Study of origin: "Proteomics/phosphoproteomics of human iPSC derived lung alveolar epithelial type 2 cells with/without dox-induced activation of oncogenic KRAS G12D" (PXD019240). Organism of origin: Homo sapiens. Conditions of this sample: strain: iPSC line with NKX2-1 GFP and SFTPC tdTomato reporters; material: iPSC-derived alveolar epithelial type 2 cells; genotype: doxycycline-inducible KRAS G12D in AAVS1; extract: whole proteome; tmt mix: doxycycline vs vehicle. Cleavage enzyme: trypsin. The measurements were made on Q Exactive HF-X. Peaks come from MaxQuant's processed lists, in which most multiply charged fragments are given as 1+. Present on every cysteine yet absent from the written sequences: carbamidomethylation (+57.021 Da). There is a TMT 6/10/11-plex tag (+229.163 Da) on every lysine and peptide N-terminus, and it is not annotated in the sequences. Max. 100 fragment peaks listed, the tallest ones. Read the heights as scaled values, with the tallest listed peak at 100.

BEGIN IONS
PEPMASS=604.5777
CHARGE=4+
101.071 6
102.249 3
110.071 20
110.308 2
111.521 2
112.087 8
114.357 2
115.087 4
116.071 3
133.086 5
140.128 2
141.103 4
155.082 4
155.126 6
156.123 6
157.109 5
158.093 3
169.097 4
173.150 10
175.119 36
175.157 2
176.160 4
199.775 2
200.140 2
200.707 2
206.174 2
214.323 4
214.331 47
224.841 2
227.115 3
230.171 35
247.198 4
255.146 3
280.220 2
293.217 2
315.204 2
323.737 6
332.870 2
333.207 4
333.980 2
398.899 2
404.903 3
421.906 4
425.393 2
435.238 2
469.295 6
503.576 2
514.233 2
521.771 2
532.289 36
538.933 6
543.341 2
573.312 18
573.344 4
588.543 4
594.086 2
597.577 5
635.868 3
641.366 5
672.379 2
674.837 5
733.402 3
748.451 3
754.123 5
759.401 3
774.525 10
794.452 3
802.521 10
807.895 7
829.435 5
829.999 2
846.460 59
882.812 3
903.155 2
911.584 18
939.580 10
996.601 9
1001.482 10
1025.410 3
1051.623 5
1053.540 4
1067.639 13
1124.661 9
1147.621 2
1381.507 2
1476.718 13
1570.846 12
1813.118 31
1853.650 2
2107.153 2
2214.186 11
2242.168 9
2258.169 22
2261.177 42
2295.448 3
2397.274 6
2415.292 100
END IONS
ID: KSQHGAGSSVGDASRPPYR
How sure: 0.99
Matched intensity: 50%
Cleavages seen: 9 of 18
Source protein: Breakpoint cluster region protein (BCR, P11274)
Labelled peaks: 101.071 is imm(Q); 110.071 is imm(H); 112.087 is imm(R-NH3); 157.109 is y1-H2O; 158.093 is y1-NH3; 175.119 is y1; 230.171 is tag ion; 332.870 is b5(3+); 435.238 is y3; 532.289 is y4; 674.837 is y13(2+); 774.525 is a3; 802.521 is b3; 829.435 is y7-NH3; 846.460 is y7; 911.584 is a4; 939.580 is b4; 996.601 is b5; 1001.482 is y9-NH3; 1067.639 is b6; 1124.661 is b7; 1476.718 is y15; 2415.292 is parent